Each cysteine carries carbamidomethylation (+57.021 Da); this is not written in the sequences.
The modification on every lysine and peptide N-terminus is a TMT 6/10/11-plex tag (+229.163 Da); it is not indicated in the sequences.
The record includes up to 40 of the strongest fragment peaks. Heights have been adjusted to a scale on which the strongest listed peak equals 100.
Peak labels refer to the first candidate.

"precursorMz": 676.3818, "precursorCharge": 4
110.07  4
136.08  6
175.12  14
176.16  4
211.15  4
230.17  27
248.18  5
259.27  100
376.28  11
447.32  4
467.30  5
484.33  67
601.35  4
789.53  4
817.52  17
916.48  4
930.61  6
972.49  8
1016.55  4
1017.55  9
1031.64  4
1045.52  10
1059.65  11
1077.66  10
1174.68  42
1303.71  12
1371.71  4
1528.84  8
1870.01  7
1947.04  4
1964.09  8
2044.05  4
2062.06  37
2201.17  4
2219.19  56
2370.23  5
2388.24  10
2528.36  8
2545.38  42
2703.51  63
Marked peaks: y1 +R at 175.12, y4 +PLV at 484.33, y10 at 1528.84, b3 +TKE at 817.52, b4 +I at 930.61, b5 +E at 1059.65, b6 +N(+0.98) at 1174.68, b7 +E at 1303.71, b12 at 2219.19, y4-NH3 at 467.30, b12-H2O at 2201.17, a3 at 789.53, int(QKD) at 601.35, intact tag at 230.17
Suggested sequence: TKEIEN(+0.98)EWEQKDPLVR
Certainty: 90%
PTMs: deamidation on N6
Theoretical neutral mass: 2701.4895 Da
Mass error: +3.2 ppm
Observed mass: 2701.498 Da
Order not shown by the fragments: T1-E3, W8-D12, P13-V15

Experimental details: The biological source of the sample is Bacillus subtilis PY79. Digestion: trypsin. The spectra were recorded on Orbitrap Fusion.